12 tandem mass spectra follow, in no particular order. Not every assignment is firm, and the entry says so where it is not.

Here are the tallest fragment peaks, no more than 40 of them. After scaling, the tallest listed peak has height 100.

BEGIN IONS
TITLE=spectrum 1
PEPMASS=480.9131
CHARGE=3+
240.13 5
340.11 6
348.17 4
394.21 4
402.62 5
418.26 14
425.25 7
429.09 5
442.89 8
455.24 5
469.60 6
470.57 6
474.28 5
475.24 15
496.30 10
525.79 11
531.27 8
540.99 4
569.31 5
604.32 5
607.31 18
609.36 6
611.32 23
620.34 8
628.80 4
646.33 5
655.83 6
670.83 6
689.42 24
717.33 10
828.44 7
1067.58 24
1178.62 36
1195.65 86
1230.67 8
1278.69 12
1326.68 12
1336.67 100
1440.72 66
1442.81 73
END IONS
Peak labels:
| m/z | ion |
|---|---|
| 496.30 | y4 |
| 611.32 | y5 +D |
| 1067.58 | y8 +EK(+86.04)L |
| 1195.65 | y9 +Q |
| 1326.68 | y10 +M |
| 717.33 | b5 |
| 525.79 | y8-NH3(2+) |
| 1178.62 | y9-NH3 |
| 475.24 | precursor-NH3(3+) |
| 1440.72 | precursor |
Sequence: NMQEK(+86.04)LDALHR (prob. 0.90)
Monoisotopic mass: 1439.7191 Da
Matched intensity: 44%
Bond coverage: 6 of 10
Stretches of unproven order: E4-K5, A8-R11

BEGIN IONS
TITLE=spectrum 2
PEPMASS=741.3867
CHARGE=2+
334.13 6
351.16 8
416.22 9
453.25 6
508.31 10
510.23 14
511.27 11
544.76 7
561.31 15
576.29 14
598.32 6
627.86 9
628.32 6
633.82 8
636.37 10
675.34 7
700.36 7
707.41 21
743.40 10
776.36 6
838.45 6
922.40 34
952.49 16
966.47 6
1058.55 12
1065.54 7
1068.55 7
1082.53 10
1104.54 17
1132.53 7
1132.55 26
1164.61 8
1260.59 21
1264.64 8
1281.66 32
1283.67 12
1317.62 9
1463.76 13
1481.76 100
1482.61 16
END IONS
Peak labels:
| m/z | ion |
|---|---|
| 508.31 | y3 +K(+86.04)FK |
| 636.37 | y4 +Q |
| 707.41 | y5 +A |
| 838.45 | y6 +M |
| 952.49 | y7 +N |
| 1281.66 | y10 +SLE |
| 1264.64 | y10-NH3 |
| 1481.76 | precursor |
Sequence: TVSLENMAQK(+86.04)FK (prob. 0.80); else TVSLENMAQKFK(+86.04) (prob. 0.10)
Same sequence; the site is what is uncertain.

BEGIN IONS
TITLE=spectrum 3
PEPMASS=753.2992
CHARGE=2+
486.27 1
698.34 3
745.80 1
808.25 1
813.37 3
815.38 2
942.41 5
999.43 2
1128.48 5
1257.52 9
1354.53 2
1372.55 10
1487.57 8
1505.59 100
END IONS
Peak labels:
| m/z | ion |
|---|---|
| 808.25 | y7 |
| 486.27 | b3 +K(+72.02)RE |
| 698.34 | b5 +PD |
| 813.37 | b6 +D |
| 942.41 | b7 +E |
| 999.43 | b8 +G |
| 1128.48 | b9 +E |
| 1257.52 | b10 +E |
| 1372.55 | b11 +D |
| 1354.53 | b11-H2O |
| 1505.59 | precursor |
Sequence: K(+72.02)REPDDEGEEDD (prob. 0.90)
Monoisotopic mass: 1504.5801 Da
Matched intensity: 93%
Bond coverage: 8 of 11
Stretches of unproven order: K1-E3, P4-D5

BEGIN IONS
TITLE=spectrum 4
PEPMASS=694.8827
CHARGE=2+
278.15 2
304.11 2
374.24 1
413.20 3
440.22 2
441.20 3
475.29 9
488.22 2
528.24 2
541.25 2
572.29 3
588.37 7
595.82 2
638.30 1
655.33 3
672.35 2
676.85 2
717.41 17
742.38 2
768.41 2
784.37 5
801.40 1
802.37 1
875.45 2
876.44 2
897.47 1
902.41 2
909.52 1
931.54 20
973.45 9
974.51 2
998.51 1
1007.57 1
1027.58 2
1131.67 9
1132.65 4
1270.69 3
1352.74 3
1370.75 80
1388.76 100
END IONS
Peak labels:
| m/z | ion |
|---|---|
| 374.24 | y3 +NLK |
| 475.29 | y4 +T |
| 588.37 | y5 +I |
| 717.41 | y6 +E |
| 931.54 | y7 +K(+86.04) |
| 1131.67 | y9 +SI |
| 672.35 | b5 |
| 801.40 | b6 +E |
| 440.22 | b4-H2O |
| 441.20 | b4-NH3 |
| 655.33 | b5-NH3 |
| 784.37 | b6-NH3 |
| 897.47 | b7-NH3 |
| 998.51 | b8-NH3 |
| 1388.76 | precursor |
Sequence: QESIK(+86.04)EITNLK (prob. 0.90)
Monoisotopic mass: 1387.7559 Da
Matched intensity: 57%
Bond coverage: 6 of 10
Stretches of unproven order: Q1-E2, S3-I4, N9-K11

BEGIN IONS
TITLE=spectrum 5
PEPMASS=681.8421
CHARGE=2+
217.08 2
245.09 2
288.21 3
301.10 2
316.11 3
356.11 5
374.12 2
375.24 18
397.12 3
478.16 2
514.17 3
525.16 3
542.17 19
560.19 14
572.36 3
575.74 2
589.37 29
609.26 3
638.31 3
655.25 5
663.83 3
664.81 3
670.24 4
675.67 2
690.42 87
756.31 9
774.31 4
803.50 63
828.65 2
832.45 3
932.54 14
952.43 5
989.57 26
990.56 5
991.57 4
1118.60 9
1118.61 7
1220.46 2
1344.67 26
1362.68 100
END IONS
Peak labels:
| m/z | ion |
|---|---|
| 288.21 | y2 +LR |
| 375.24 | y3 +S |
| 589.37 | y4 +K(+86.04) |
| 690.42 | y5 +T |
| 803.50 | y6 +I |
| 932.54 | y7 +E |
| 989.57 | y8 +G |
| 1118.60 | y9 +E |
| 374.12 | b3 +EDE |
| 560.19 | b5 +GE |
| 774.31 | b7 +IT |
| 356.11 | b3-H2O |
| 542.17 | b5-H2O |
| 655.25 | b6-H2O |
| 756.31 | b7-H2O |
| 217.08 | a2 |
| 1362.68 | precursor |
| 316.11 | internal EGE |
Sequence: EDEGEITK(+86.04)SLR (prob. 0.90)
Monoisotopic mass: 1361.6674 Da
Matched intensity: 82%
Bond coverage: 8 of 10
Stretches of unproven order: E1-D2, L10-R11

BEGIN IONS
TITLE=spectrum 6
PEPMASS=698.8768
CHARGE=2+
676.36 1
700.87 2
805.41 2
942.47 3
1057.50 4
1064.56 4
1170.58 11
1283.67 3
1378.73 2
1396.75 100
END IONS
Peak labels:
| m/z | ion |
|---|---|
| 676.36 | y4 |
| 805.41 | y5 +E |
| 942.47 | y6 +H |
| 1057.50 | y7 +D |
| 1170.58 | y8 +L |
| 1283.67 | y9 +I |
| 1064.56 | b8 |
| 1396.75 | precursor |
Sequence: IILDHEK(+86.04)EWK (prob. 0.90)
Monoisotopic mass: 1395.7398 Da
Matched intensity: 97%
Bond coverage: 7 of 9
Stretches of unproven order: K7-E8, W9-K10

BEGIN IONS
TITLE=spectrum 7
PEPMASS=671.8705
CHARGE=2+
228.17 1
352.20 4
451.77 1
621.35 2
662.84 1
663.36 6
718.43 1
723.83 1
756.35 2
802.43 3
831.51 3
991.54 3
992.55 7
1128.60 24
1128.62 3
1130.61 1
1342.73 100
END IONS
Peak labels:
| m/z | ion |
|---|---|
| 718.43 | y5 |
| 831.51 | y6 +L |
| 991.54 | y7 +C(+57.02) |
| 1128.60 | y8 +H |
| 621.35 | y9(2+) +L |
| 352.20 | b3 +TLH |
| 756.35 | b6 +C(+57.02)LM |
| 663.36 | precursor-NH3(2+) |
| 1342.73 | precursor |
Sequence: TLHC(+57.02)LMK(+86.04)VVR (prob. 0.80)

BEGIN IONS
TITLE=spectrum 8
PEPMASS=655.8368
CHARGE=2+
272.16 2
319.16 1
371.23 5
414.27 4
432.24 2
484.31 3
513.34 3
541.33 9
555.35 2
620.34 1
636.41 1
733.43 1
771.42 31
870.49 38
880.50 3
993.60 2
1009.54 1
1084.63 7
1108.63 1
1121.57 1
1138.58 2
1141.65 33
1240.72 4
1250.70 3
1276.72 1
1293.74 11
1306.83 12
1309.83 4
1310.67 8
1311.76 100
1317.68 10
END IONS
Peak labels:
| m/z | ion |
|---|---|
| 620.34 | y4 |
| 733.43 | y5 +L |
| 880.50 | y6 +F |
| 1009.54 | y7 +E |
| 1138.58 | y8 +E |
| 1310.67 | precursor |
Sequence: TAEEFLQK(+86.04)MK (prob. 0.20); else TAEEFLQKMK(+86.04) (prob. 0.15)
Same sequence; the site is what is uncertain.

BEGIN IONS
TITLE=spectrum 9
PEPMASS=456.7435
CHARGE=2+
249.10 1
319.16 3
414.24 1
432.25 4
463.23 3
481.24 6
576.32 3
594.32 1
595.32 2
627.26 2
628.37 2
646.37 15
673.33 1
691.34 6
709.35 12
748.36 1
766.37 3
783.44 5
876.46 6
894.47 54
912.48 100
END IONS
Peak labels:
| m/z | ion |
|---|---|
| 319.16 | y3 +DGK |
| 432.25 | y4 +L |
| 646.37 | y5 +K(+86.04) |
| 783.44 | y6 +H |
| 481.24 | b3 +EHK(+86.04) |
| 594.32 | b4 +L |
| 709.35 | b5 +D |
| 766.37 | b6 +G |
| 414.24 | y4-H2O |
| 628.37 | y5-H2O |
| 249.10 | b2-H2O |
| 463.23 | b3-H2O |
| 576.32 | b4-H2O |
| 691.34 | b5-H2O |
| 748.36 | b6-H2O |
| 912.48 | precursor |
Sequence: EHK(+86.04)LDGK (prob. 0.90)
Monoisotopic mass: 911.4712 Da
Matched intensity: 72%
Bond coverage: 6 of 6
Stretches of unproven order: none

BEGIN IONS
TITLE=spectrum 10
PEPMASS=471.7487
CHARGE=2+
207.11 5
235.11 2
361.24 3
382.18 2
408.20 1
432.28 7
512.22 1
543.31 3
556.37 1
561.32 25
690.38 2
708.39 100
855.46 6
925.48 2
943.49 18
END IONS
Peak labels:
| m/z | ion |
|---|---|
| 361.24 | y2 +K(+86.04)K |
| 432.28 | y3 +A |
| 561.32 | y4 +E |
| 708.39 | y5 +F |
| 855.46 | y6 +F |
| 235.11 | b2 +SF |
| 382.18 | b3 +F |
| 543.31 | y4-H2O |
| 690.38 | y5-H2O |
| 207.11 | a2 |
Sequence: SFFEAK(+86.04)K (prob. 0.90)
Monoisotopic mass: 941.4858 Da
Matched intensity: 86%
Bond coverage: 5 of 6
Stretches of unproven order: K6-K7

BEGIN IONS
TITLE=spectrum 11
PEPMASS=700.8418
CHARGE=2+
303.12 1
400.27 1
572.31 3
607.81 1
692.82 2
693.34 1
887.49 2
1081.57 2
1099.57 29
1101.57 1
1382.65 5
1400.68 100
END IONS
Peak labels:
| m/z | ion |
|---|---|
| 400.27 | y3 +KPR |
| 572.31 | y5 +GD |
| 887.49 | y7 +K(+86.04)T |
| 1099.57 | y9 +PD |
| 607.81 | y10(2+) +D |
| 1081.57 | y9-H2O |
| 1400.68 | precursor |
Sequence: WDPDK(+86.04)TGDKPR (prob. 0.85)
Monoisotopic mass: 1399.6732 Da
Matched intensity: 92%
Bond coverage: 5 of 10
Stretches of unproven order: P3-D4, K5-T6, G7-D8, K9-R11

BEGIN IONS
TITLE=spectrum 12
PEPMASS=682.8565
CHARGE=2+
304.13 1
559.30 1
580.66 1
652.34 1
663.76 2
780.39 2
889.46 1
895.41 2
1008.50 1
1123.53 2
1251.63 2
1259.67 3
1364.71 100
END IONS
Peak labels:
| m/z | ion |
|---|---|
| 780.39 | y5 |
| 895.41 | y6 +D |
| 1008.50 | y7 +I |
| 1123.53 | y8 +D |
| 1251.63 | y9 +K |
| 1364.71 | precursor |
Sequence: LKDIDEDFK(+86.04)R (prob. 0.35)

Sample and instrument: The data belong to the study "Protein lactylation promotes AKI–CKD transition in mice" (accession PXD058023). The sample was obtained from Mus musculus. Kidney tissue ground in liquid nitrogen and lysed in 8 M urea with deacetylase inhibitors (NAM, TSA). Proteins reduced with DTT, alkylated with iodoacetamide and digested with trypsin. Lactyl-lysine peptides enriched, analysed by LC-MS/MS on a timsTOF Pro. The peptides result from digestion with trypsin. The mass spectrometer was timsTOF Pro. Fragment peaks have been charge-reduced to 1+ wherever their charge could be determined.